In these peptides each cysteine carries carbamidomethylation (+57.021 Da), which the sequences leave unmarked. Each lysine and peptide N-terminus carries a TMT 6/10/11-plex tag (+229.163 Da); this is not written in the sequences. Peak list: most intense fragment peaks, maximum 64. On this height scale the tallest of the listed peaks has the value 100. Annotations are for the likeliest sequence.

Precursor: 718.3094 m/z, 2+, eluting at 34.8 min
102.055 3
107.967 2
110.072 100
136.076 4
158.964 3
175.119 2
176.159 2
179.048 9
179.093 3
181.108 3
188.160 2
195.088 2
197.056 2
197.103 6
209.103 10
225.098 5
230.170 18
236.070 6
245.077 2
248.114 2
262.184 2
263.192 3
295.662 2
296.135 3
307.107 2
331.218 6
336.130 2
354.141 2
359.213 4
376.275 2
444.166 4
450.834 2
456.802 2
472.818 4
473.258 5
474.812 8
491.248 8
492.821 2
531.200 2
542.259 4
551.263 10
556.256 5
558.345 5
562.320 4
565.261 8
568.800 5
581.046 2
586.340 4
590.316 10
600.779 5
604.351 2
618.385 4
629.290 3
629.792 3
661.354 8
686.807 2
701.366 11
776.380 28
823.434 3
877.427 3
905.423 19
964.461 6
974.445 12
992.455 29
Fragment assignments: {"Imm-E": 102.055, "Imm-H": 110.072, "y1": 179.048, "internal-HA-CO": 181.108, "internal-SH-CO": 197.103, "internal-HA": 209.103, "internal-SH": 225.098, "cleaved tag": 230.170, "y2": 236.070, "internal-DE": 245.077, "internal-SHA": 296.135, "y3": 307.107, "b1": 331.218, "internal-ESH-H2O": 336.130, "internal-ESH": 354.141, "y4": 444.166, "b2": 491.248, "y5": 531.200, "b8-H2O++": 556.256, "a3": 562.320, "b8++": 565.261, "b3": 590.316, "b9++": 600.779, "b10++": 629.290, "b10++ 13C": 629.792, "b4": 661.354, "b5": 776.380, "a6": 877.427, "b6": 905.423, "a7": 964.461, "b7-H2O": 974.445, "b7": 992.455}
Suggested sequence: TCVADESHAGC
P(correct): 99%
Mass error: -2.0 ppm
Explained intensity: 75%
Backbone bonds with an ion: 10 of 10
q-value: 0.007
Specificity: one end was not made by the enzyme

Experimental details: The sample derives from Mus musculus. The sample: material: CD4+ T cell blasts; extract: streptavidin affinity purification; mixed: p110δ-AviTag vs control pull-down, unstimulated vs TCR-stimulated. The digesting enzyme was trypsin. How were the spectra acquired? On Q Exactive Plus, using HCD.